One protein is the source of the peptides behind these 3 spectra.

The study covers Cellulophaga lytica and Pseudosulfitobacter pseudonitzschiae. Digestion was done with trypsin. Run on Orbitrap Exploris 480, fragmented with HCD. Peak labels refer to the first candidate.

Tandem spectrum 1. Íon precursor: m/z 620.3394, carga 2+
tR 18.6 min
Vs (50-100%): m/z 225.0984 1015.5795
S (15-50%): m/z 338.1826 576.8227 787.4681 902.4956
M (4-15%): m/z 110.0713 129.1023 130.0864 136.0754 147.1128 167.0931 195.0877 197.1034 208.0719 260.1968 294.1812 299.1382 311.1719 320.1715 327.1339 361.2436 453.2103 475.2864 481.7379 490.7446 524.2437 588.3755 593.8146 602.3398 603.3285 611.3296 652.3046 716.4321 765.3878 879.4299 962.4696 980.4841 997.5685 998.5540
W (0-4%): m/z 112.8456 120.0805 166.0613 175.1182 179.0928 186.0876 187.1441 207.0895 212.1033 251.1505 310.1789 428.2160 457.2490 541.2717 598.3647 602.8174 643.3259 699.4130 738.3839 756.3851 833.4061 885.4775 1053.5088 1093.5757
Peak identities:
110.0713  imm. H
129.1023  y1-H2O
130.0864  y1-NH3
147.1128  y1
197.1034  a2
207.0895  b2-H2O
225.0984  b2
251.1505  internal HL
260.1968  y2
320.1715  b3-H2O
338.1826  b3
361.2436  y3
428.2160  internal LDAQ
453.2103  b4
475.2864  y4
481.7379  b9-H2O^2
490.7446  b9^2
524.2437  b5
576.8227  y10^2
588.3755  y5
611.3296  parent-H2O^2
652.3046  b6
716.4321  y6
765.3878  b7
787.4681  y7
879.4299  b8
885.4775  y8-NH3
902.4956  y8
962.4696  b9-H2O
980.4841  b9
997.5685  y9-H2O
998.5540  y9-NH3
1015.5795  y9
Proposed sequence: SHLDAQLNTLK
Match confidence: 99%

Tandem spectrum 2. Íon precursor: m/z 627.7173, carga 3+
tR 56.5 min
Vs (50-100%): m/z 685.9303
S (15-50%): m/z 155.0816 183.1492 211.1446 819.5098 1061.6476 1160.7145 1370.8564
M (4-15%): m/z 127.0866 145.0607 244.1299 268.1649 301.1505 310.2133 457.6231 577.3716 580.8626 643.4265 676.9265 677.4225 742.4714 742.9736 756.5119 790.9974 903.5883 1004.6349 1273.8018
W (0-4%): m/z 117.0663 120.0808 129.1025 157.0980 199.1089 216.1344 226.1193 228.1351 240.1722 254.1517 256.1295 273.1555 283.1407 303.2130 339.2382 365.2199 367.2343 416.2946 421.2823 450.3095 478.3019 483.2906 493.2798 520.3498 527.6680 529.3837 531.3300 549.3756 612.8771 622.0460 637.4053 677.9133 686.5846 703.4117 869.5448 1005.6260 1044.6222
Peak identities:
117.0663  a2
120.0808  imm. F
127.0866  internal GP-CO
129.1025  y1-H2O
145.0607  b2
155.0816  internal GP
157.0980  internal GV
183.1492  internal PL-CO
211.1446  internal PL
216.1344  a3
226.1193  b3-H2O
228.1351  internal LN
244.1299  b3
254.1517  internal VGP
268.1649  internal GPL
273.1555  a4
283.1407  b4-H2O
301.1505  b4
303.2130  y2
310.2133  internal PIV
365.2199  internal GPLP
367.2343  internal VGPL
416.2946  y3
421.2823  internal PLPI
493.2798  b6-H2O
520.3498  internal PLPIV
529.3837  y4
531.3300  y9^2
577.3716  internal PLPIVG
580.8626  y10^2
622.0460  parent-NH3^3
637.4053  y11^2
643.4265  y5
676.9265  y12-H2O^2
677.4225  y12-NH3^2
685.9303  y12^2
703.4117  b8-H2O
742.4714  y13^2
742.9736  y13^2+i
756.5119  y6
790.9974  y14^2
819.5098  y15^2
903.5883  y7
1004.6349  y8
1044.6222  y9-NH3
1061.6476  y9
1160.7145  y10
1273.8018  y11
1370.8564  y12
Proposed sequence: SGVGPLPIVGTFLNLLRK
Match confidence: 99%

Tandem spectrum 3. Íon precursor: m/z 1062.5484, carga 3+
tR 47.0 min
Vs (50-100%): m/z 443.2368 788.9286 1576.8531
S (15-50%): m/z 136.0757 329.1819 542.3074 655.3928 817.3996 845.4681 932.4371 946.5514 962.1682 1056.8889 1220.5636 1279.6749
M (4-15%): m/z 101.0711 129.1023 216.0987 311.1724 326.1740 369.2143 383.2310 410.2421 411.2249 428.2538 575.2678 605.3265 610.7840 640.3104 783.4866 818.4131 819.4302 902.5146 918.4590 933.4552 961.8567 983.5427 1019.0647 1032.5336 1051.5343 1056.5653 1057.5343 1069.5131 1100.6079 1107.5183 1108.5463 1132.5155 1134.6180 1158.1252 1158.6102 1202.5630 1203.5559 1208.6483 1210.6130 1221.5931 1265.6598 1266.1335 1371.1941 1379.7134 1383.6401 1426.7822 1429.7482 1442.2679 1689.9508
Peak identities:
101.0711  a1
136.0757  imm. Y
216.0987  b2
311.1724  b3-H2O
329.1819  b3
369.2143  internal PSLA
410.2421  b4-H2O
411.2249  b4-NH3
428.2538  b4
443.2368  y4
542.3074  y5
655.3928  y6
783.4866  y7
788.9286  y14^2
845.4681  y15^2
946.5514  y8
983.5427  y17^2
1019.0647  y18^2
1056.8889  parent-NH3^3
1100.6079  y19^2
1202.5630  b11-H2O
1203.5559  b11-H2O+i
1208.6483  y10
1220.5636  b11
1266.1335  b22^2
1279.6749  y11
1371.1941  y24-NH3^2
1379.7134  y24^2
1383.6401  b12
1576.8531  y14
1689.9508  y15
Proposed sequence: QSLVNDSQNYAYIIPSLAFDYKLVPNGR
Match confidence: 99%

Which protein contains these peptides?
Metallophosphoesterase (Celly_1626, F0RAA6, Cellulophaga lytica).

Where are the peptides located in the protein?
SHLDAQLNTLK (107-117), SGVGPLPIVGTFLNLLRK (250-267), QSLVNDSQNYAYIIPSLAFDYKLVPNGR (1084-1111).

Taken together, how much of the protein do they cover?
57 of 1238 residues, which is 5%.